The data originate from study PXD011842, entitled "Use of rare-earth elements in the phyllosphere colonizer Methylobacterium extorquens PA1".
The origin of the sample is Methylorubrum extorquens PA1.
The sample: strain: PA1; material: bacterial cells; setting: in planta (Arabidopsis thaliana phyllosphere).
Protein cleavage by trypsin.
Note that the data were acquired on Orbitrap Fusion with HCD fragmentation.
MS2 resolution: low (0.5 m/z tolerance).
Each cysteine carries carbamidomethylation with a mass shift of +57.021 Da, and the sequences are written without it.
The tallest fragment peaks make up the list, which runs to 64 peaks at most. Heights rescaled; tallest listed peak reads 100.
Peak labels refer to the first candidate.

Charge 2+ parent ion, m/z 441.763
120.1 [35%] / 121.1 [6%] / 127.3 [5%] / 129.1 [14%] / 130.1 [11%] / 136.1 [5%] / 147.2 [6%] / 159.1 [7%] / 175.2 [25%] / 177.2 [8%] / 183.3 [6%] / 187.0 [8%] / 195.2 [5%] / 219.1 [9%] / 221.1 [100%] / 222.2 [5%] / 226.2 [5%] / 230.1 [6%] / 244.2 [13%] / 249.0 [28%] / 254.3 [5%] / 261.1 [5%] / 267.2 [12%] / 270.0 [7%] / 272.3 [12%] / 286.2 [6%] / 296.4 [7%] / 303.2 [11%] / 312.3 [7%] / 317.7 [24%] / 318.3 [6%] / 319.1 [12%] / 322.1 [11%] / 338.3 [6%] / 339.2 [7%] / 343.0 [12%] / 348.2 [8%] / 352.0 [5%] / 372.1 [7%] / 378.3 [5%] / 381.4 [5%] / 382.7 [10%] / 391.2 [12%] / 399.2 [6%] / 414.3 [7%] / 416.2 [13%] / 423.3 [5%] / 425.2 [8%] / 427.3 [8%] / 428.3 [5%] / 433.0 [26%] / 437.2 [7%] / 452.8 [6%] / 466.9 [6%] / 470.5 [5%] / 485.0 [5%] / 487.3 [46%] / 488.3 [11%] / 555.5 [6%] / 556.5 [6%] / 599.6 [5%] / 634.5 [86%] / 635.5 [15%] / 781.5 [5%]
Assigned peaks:
a2+	221.1
y5+	634.5
y4+	487.3
imm F	120.1
b2+	249.0
p-H2O++	433.0
y1+	175.2
y5++	317.7
y5+ iso1	635.5
y4++	244.2
y3+	416.2
y6++	391.2
y4+ iso1	488.3
y2+	303.2
y2-NH3+	286.2
y6+	781.5
b3-H2O+	378.3
Top hit: TFFAIKR (confidence 0.99)
Formula: C43H67N11O9 | Matched intensity: 58% | Cleavages seen: 6 of 6 | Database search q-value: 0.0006 | Protein match: Chaperone protein DnaK (dnaK, A9W6R7) | Residues the ladder does not order: none